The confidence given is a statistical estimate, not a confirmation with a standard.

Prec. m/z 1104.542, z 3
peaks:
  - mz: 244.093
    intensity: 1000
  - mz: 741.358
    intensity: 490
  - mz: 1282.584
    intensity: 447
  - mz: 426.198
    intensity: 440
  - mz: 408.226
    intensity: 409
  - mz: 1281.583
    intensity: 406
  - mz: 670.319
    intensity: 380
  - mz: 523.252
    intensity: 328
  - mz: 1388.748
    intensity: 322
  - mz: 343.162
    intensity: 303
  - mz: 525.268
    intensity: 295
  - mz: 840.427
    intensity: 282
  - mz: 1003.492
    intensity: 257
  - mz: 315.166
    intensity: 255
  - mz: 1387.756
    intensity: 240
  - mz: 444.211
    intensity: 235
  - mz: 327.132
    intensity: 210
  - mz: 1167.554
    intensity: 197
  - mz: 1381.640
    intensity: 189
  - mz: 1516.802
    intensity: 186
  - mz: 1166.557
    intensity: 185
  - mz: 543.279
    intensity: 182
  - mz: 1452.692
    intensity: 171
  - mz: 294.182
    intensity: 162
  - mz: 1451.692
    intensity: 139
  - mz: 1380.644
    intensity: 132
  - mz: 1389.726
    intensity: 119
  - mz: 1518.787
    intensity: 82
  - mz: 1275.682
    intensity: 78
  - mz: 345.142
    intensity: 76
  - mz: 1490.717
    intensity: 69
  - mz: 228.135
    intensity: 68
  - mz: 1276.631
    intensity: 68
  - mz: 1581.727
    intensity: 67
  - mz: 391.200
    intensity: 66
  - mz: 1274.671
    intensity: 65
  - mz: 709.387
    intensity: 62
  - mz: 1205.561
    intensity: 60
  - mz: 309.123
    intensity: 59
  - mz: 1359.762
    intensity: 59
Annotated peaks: 294.18 y2, 408.23 y3, 523.25 y4, 670.32 y5, 741.36 y6, 840.43 y7, 1003.49 y8, 1166.56 y9, 1281.58 y10, 1380.64 y11, 1451.69 y12, 244.09 b3, 343.16 b4, 444.21 b5, 543.28 b6, 1274.67 b12, 1387.76 b13, 1516.80 b14, 1452.69 b26^2, 391.20 y3-NH3, 426.20 b5-H2O, 525.27 b6-H2O, 709.39 b8-H2O, 315.17 a4, 1359.76 a13, 228.14 AGV internal, 327.13 YY internal, 345.14 ENT internal, 1167.55 y9 isotope, 1275.68 b12 isotope, 1282.58 y10 isotope, 1381.64 y11 isotope, 1388.75 b13 isotope
Likeliest peptide: DAGVTVIAYDRLIENTEAVDYYVAFDNFK - 0.99
Chemical formula: C151H223N35O49; Theoretical neutral mass: 3310.6034 Da; Share of listed intensity explained: 94%; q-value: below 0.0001; Neutral mass: 3310.604 Da

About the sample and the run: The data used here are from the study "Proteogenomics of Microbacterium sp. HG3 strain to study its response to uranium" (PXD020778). This sample is of Microbacterium sp. origin. Sample details: strain: HG3. Peptides were produced with trypsin as the protease. For these measurements the instrument was Q Exactive HF.